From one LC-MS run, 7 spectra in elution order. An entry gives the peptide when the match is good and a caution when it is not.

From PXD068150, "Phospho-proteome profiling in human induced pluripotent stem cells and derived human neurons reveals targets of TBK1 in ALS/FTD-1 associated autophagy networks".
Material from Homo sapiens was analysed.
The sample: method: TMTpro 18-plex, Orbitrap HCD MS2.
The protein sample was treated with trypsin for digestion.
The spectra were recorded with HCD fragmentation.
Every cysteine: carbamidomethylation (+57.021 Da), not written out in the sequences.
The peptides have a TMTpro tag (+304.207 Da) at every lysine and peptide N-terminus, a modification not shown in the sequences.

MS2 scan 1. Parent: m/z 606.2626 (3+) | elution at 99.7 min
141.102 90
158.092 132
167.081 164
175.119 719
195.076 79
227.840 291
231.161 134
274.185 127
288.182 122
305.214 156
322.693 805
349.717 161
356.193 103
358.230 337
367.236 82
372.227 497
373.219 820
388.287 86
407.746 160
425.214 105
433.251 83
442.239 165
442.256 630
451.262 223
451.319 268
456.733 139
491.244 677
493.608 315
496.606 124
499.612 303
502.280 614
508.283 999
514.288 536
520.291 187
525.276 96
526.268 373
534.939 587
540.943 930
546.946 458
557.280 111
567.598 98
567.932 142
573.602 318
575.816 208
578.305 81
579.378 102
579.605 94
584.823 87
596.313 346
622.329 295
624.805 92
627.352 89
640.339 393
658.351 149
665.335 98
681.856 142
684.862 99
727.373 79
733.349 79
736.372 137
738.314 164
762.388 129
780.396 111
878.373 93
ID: RNS[Phospho]VAS[Phospho]PTS[Phospho]PTR
Estimated probability: 98%
Also possible: none found
Share of listed intensity explained: 34% | Taxon: Homo sapiens
Assignments:
141.102 90 ?
158.092 132 y1-NH3
167.081 164 ?
175.119 719 y1
195.076 79 ?
227.840 291 ?
231.161 134 b1^2+
274.185 127 ?
288.182 122 b2^2+
305.214 156 tag ion
322.693 805 b3-H3PO4^2+
349.717 161 ?
356.193 103 y3-NH3
358.230 337 ?
367.236 82 ?
372.227 497 b4-H3PO4^2+
373.219 820 y3
388.287 86 ?
407.746 160 b5-H3PO4^2+
425.214 105 ?
433.251 83 ?
442.239 165 y4-H3PO4
442.256 630 ?
451.262 223 ?
451.319 268 ?
456.733 139 b5^2+
491.244 677 b6-H3PO4^2+
493.608 315 ?
496.606 124 ?
499.612 303 ?
502.280 614 ?
508.283 999 ?
514.288 536 ?
520.291 187 ?
525.276 96 ?
526.268 373 ?
534.939 587 ?
540.943 930 ?
546.946 458 ?
557.280 111 ?
567.598 98 ?
567.932 142 ?
573.602 318 precursor-H3PO4^3+
575.816 208 ?
578.305 81 ?
579.378 102 ?
579.605 94 ?
584.823 87 ?
596.313 346 ?
622.329 295 ?
624.805 92 ?
627.352 89 ?
640.339 393 y6-H3PO4
658.351 149 ?
665.335 98 ?
681.856 142 ?
684.862 99 ?
727.373 79 ?
733.349 79 ?
736.372 137 ?
738.314 164 y6
762.388 129 ?
780.396 111 ?
878.373 93 y8-H3PO4

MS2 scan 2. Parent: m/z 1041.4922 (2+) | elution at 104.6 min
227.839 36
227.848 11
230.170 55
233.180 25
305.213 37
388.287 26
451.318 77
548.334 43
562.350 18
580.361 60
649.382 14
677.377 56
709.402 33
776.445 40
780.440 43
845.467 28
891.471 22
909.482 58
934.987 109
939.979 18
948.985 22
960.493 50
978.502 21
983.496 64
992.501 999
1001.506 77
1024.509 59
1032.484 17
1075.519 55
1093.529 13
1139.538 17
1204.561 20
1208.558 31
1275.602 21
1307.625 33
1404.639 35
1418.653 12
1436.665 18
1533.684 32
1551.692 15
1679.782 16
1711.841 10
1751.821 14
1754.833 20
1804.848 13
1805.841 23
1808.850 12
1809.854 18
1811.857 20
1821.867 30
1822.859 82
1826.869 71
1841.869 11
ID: ET[Phospho]LS[Phospho]LT[Phospho]LAEEK
Estimated probability: 45%
Also possible: none found
Assignments:
227.839 36 ?
227.848 11 ?
230.170 55 ?
233.180 25 ?
305.213 37 tag ion
388.287 26 ?
451.318 77 y1
548.334 43 ?
562.350 18 y2-H2O
580.361 60 y2
649.382 14 ?
677.377 56 ?
709.402 33 y3
776.445 40 ?
780.440 43 y4
845.467 28 ?
891.471 22 ?
909.482 58 ?
934.987 109 ?
939.979 18 ?
948.985 22 ?
960.493 50 ?
978.502 21 ?
983.496 64 ?
992.501 999 precursor-H3PO4^2+
1001.506 77 ?
1024.509 59 ?
1032.484 17 precursor-H2O^2+
1075.519 55 ?
1093.529 13 ?
1139.538 17 ?
1204.561 20 b7-H3PO4
1208.558 31 ?
1275.602 21 b8-H3PO4
1307.625 33 ?
1404.639 35 b9-H3PO4
1418.653 12 ?
1436.665 18 ?
1533.684 32 b10-H3PO4
1551.692 15 ?
1679.782 16 ?
1711.841 10 ?
1751.821 14 ?
1754.833 20 ?
1804.848 13 ?
1805.841 23 ?
1808.850 12 ?
1809.854 18 ?
1811.857 20 ?
1821.867 30 ?
1822.859 82 ?
1826.869 71 ?
1841.869 11 ?

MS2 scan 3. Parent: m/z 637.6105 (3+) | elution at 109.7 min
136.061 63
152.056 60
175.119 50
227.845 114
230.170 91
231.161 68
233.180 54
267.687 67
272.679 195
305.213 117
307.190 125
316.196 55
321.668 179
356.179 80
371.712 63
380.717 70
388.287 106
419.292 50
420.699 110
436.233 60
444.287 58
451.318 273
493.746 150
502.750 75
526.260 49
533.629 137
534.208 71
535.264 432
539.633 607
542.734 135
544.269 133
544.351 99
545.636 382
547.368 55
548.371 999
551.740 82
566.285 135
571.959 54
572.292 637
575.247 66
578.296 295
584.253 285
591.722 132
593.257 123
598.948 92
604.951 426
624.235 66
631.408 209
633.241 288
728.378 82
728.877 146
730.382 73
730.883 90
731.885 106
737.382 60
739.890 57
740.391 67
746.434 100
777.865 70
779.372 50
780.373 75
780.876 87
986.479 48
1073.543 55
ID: RT[Phospho]S[Phospho]EEDT[Phospho]PK
Estimated probability: 99%
Also possible: none found
Share of listed intensity explained: 37% | Taxon: Homo sapiens
Assignments:
136.061 63 ?
152.056 60 ?
175.119 50 ?
227.845 114 ?
230.170 91 ?
231.161 68 b1^2+
233.180 54 ?
267.687 67 ?
272.679 195 b2-H3PO4^2+
305.213 117 tag ion
307.190 125 ?
316.196 55 ?
321.668 179 b2^2+
356.179 80 b3-H3PO4^2+
371.712 63 ?
380.717 70 ?
388.287 106 ?
419.292 50 ?
420.699 110 b4-H3PO4^2+
436.233 60 ?
444.287 58 ?
451.318 273 y1
493.746 150 ?
502.750 75 ?
526.260 49 ?
533.629 137 ?
534.208 71 b5^2+
535.264 432 ?
539.633 607 ?
542.734 135 b6-H3PO4^2+
544.269 133 ?
544.351 99 b2-H3PO4
545.636 382 ?
547.368 55 ?
548.371 999 y2
551.740 82 ?
566.285 135 ?
571.959 54 ?
572.292 637 ?
575.247 66 ?
578.296 295 ?
584.253 285 ?
591.722 132 b6^2+
593.257 123 ?
598.948 92 ?
604.951 426 precursor-H3PO4^3+
624.235 66 ?
631.408 209 y3-H3PO4
633.241 288 b7-H3PO4^2+
728.378 82 ?
728.877 146 ?
730.382 73 ?
730.883 90 ?
731.885 106 ?
737.382 60 ?
739.890 57 ?
740.391 67 ?
746.434 100 y4-H3PO4
777.865 70 ?
779.372 50 ?
780.373 75 ?
780.876 87 ?
986.479 48 ?
1073.543 55 ?

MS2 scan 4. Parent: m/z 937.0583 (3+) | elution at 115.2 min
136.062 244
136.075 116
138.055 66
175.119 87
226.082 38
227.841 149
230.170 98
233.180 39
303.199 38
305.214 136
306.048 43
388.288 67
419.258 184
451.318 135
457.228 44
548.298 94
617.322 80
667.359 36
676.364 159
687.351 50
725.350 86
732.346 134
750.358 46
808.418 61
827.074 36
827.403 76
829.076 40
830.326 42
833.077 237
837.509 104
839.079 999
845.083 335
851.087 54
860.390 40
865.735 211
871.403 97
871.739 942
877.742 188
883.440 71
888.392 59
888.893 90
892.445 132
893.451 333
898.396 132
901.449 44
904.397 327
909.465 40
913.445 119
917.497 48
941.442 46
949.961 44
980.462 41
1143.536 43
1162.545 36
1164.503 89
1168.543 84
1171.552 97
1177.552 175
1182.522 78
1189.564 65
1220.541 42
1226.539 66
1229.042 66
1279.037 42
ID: NES[Phospho]DTFS[Phospho]DSRS[Phospho]SDRETK
Estimated probability: 25%
Also possible: NES[Phospho]DTFS[Phospho]DSRSS[Phospho]DRETK 25%; NES[Phospho]DTFS[Phospho]DS[Phospho]RSSDRETK 25%
Too few site-determining ions to place the modification firmly.
Assignments (top candidate):
136.062 244 ?
136.075 116 ?
138.055 66 ?
175.119 87 ?
226.082 38 ?
227.841 149 ?
230.170 98 ?
233.180 39 ?
303.199 38 ?
305.214 136 tag ion
306.048 43 ?
388.288 67 ?
419.258 184 b1
451.318 135 y1
457.228 44 ?
548.298 94 b2
617.322 80 b3-H3PO4
667.359 36 ?
676.364 159 y9-H3PO4^2+
687.351 50 ?
725.350 86 y9^2+
732.346 134 b4-H3PO4
750.358 46 ?
808.418 61 ?
827.074 36 ?
827.403 76 ?
829.076 40 ?
830.326 42 b4
833.077 237 ?
837.509 104 y4
839.079 999 ?
845.083 335 ?
851.087 54 ?
860.390 40 ?
865.735 211 ?
871.403 97 ?
871.739 942 ?
877.742 188 ?
883.440 71 ?
888.392 59 ?
888.893 90 ?
892.445 132 ?
893.451 333 ?
898.396 132 ?
901.449 44 ?
904.397 327 precursor-H3PO4^3+
909.465 40 ?
913.445 119 ?
917.497 48 ?
941.442 46 y13-H3PO4^2+
949.961 44 ?
980.462 41 b6-H3PO4
1143.536 43 ?
1162.545 36 ?
1164.503 89 ?
1168.543 84 ?
1171.552 97 ?
1177.552 175 ?
1182.522 78 ?
1189.564 65 ?
1220.541 42 ?
1226.539 66 ?
1229.042 66 ?
1279.037 42 ?

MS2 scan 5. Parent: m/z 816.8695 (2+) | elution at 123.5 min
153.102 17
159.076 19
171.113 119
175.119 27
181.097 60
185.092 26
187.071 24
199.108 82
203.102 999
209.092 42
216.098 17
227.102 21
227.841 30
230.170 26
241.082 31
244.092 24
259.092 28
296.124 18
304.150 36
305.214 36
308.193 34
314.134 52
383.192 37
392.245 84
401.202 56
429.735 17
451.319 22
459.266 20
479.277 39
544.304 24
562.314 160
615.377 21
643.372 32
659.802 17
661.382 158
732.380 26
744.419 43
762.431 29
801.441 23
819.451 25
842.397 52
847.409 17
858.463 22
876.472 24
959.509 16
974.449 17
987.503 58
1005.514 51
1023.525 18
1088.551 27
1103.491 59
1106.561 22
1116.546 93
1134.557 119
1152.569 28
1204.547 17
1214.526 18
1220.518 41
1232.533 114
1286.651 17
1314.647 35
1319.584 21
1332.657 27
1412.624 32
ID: SST[Phospho]VTGGEEPTPS
Estimated probability: 95%
Also possible: none found
Share of listed intensity explained: 75% | Taxon: Homo sapiens
Assignments:
153.102 17 ?
159.076 19 int(TG)
171.113 119 int(PT-CO)
175.119 27 ?
181.097 60 int(PT-H2O)
185.092 26 y2-H2O
187.071 24 int(GE)
199.108 82 int(PT)
203.102 999 y2
209.092 42 int(EP-H2O)
216.098 17 int(TGG)
227.102 21 int(EP)
227.841 30 ?
230.170 26 ?
241.082 31 int(EE-H2O)
244.092 24 int(GGE)
259.092 28 int(EE)
296.124 18 ?
304.150 36 y3
305.214 36 tag ion
308.193 34 ?
314.134 52 ?
383.192 37 y4-H2O
392.245 84 b1
401.202 56 y4
429.735 17 ?
451.319 22 ?
459.266 20 ?
479.277 39 b2
544.304 24 ?
562.314 160 b3-H3PO4
615.377 21 ?
643.372 32 ?
659.802 17 ?
661.382 158 b4-H3PO4
732.380 26 ?
744.419 43 ?
762.431 29 b5-H3PO4
801.441 23 ?
819.451 25 b6-H3PO4
842.397 52 b5-H2O
847.409 17 ?
858.463 22 ?
876.472 24 b7-H3PO4
959.509 16 ?
974.449 17 b7
987.503 58 ?
1005.514 51 b8-H3PO4
1023.525 18 ?
1088.551 27 ?
1103.491 59 b8
1106.561 22 ?
1116.546 93 ?
1134.557 119 b9-H3PO4
1152.569 28 ?
1204.547 17 ?
1214.526 18 b9-H2O
1220.518 41 ?
1232.533 114 b9
1286.651 17 ?
1314.647 35 ?
1319.584 21 ?
1332.657 27 b11-H3PO4
1412.624 32 b11-H2O

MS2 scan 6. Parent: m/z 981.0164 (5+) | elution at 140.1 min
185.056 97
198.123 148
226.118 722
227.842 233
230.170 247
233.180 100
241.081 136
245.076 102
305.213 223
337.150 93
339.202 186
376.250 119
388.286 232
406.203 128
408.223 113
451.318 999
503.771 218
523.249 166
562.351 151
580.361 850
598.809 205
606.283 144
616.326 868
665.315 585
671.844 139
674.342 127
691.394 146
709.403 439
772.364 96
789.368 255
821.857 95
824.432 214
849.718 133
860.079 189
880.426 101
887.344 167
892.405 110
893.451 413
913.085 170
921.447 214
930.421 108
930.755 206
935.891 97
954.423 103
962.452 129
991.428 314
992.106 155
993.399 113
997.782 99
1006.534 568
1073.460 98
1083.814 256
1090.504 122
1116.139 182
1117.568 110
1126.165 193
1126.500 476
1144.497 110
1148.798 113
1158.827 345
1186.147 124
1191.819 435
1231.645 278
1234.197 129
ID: ANS[Phospho]DDERPVASDNDDEKQNS[Phospho]DDEEQPQLS[Phospho]DEEK
Estimated probability: 95%
Also possible: none found
Share of listed intensity explained: 61% | Taxon: Homo sapiens
Assignments:
185.056 97 ?
198.123 148 int(QP-CO)
226.118 722 int(QP)
227.842 233 ?
230.170 247 ?
233.180 100 ?
241.081 136 ?
245.076 102 int(DE)
305.213 223 tag ion
337.150 93 ?
339.202 186 int(PQL)
376.250 119 b1
388.286 232 ?
406.203 128 ?
408.223 113 ?
451.318 999 y1
503.771 218 y6-H3PO4^2+
523.249 166 ?
562.351 151 y2-H2O
580.361 850 y2
598.809 205 ?
606.283 144 ?
616.326 868 y8-H3PO4^2+
665.315 585 y8^2+
671.844 139 ?
674.342 127 b4-H3PO4
691.394 146 y3-H2O
709.403 439 y3
772.364 96 b12-H3PO4^2+
789.368 255 b5-H3PO4
821.857 95 ?
824.432 214 y4
849.718 133 b17^3+
860.079 189 ?
880.426 101 ?
887.344 167 b5
892.405 110 b18^3+
893.451 413 y5-H3PO4
913.085 170 ?
921.447 214 ?
930.421 108 b19^3+
930.755 206 b19^3+ isotope
935.891 97 b14^2+
954.423 103 ?
962.452 129 ?
991.428 314 y5
992.106 155 ?
993.399 113 b15^2+
997.782 99 ?
1006.534 568 y6-H3PO4
1073.460 98 ?
1083.814 256 ?
1090.504 122 ?
1116.139 182 ?
1117.568 110 ?
1126.165 193 ?
1126.500 476 ?
1144.497 110 ?
1148.798 113 b24^3+
1158.827 345 ?
1186.147 124 ?
1191.819 435 ?
1231.645 278 y8-H3PO4
1234.197 129 ?

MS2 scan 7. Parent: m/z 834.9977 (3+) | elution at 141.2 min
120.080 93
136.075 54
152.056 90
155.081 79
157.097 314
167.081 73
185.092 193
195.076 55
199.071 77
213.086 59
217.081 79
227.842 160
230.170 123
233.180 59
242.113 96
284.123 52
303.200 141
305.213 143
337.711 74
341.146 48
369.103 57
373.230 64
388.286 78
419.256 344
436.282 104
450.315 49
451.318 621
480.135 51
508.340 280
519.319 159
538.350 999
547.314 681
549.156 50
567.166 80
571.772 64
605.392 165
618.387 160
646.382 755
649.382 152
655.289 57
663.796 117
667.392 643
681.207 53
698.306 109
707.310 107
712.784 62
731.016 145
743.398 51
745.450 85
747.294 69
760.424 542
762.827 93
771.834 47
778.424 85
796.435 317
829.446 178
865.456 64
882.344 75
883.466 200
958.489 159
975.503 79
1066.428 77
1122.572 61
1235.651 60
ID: NQVNS[Phospho]ES[Phospho]DS[Phospho]DSEESK
Estimated probability: 85%
Also possible: NQVNS[Phospho]ESDS[Phospho]DS[Phospho]EESK 10%
Too few site-determining ions to place the modification firmly.
Share of listed intensity explained: 61% | Taxon: Homo sapiens
Assignments (top candidate):
120.080 93 ?
136.075 54 ?
152.056 90 ?
155.081 79 ?
157.097 314 ?
167.081 73 ?
185.092 193 ?
195.076 55 ?
199.071 77 int(SE-H2O)
213.086 59 ?
217.081 79 int(SE)
227.842 160 ?
230.170 123 ?
233.180 59 ?
242.113 96 ?
284.123 52 ?
303.200 141 ?
305.213 143 tag ion
337.711 74 ?
341.146 48 ?
369.103 57 ?
373.230 64 ?
388.286 78 ?
419.256 344 b1
436.282 104 ?
450.315 49 ?
451.318 621 y1
480.135 51 ?
508.340 280 ?
519.319 159 a2
538.350 999 y2
547.314 681 b2
549.156 50 ?
567.166 80 ?
571.772 64 ?
605.392 165 ?
618.387 160 a3
646.382 755 b3
649.382 152 y3-H2O
655.289 57 ?
663.796 117 ?
667.392 643 y3
681.207 53 ?
698.306 109 ?
707.310 107 ?
712.784 62 ?
731.016 145 ?
743.398 51 b4-NH3
745.450 85 ?
747.294 69 ?
760.424 542 b4
762.827 93 ?
771.834 47 ?
778.424 85 y4-H2O
796.435 317 y4
829.446 178 b5-H3PO4
865.456 64 y5-H2O
882.344 75 ?
883.466 200 y5
958.489 159 b6-H3PO4
975.503 79 ?
1066.428 77 ?
1122.572 61 ?
1235.651 60 ?